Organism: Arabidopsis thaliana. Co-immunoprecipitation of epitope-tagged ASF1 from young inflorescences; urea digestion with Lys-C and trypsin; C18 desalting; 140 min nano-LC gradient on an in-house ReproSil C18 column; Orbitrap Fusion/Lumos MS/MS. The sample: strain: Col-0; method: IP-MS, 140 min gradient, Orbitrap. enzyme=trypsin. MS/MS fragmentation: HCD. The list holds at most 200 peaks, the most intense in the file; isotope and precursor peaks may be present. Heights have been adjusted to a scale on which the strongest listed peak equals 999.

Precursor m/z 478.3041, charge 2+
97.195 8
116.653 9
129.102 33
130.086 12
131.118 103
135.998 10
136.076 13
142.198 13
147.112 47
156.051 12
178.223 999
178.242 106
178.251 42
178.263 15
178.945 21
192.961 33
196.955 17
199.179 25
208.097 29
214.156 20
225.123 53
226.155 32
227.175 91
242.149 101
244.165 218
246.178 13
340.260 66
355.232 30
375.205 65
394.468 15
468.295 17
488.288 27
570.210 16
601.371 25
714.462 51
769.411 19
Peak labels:
147.11	y1 +K
244.17	y2 +P
375.21	y3 +M
488.29	y4 +L
601.37	y5 +L
714.46	y6 +L
242.15	b2 +LQ
355.23	b3 +L
129.10	y1-H2O
130.09	y1-NH3
226.16	y2-H2O
225.12	b2-NH3
214.16	a2
340.26	int LLL
Ranking:
1. LQLLLMPK | 99%
Modified residues: none
Calculated monoisotopic mass: 954.5936 Da
Matched intensity: 32%
Order not shown by the fragments: L1-Q2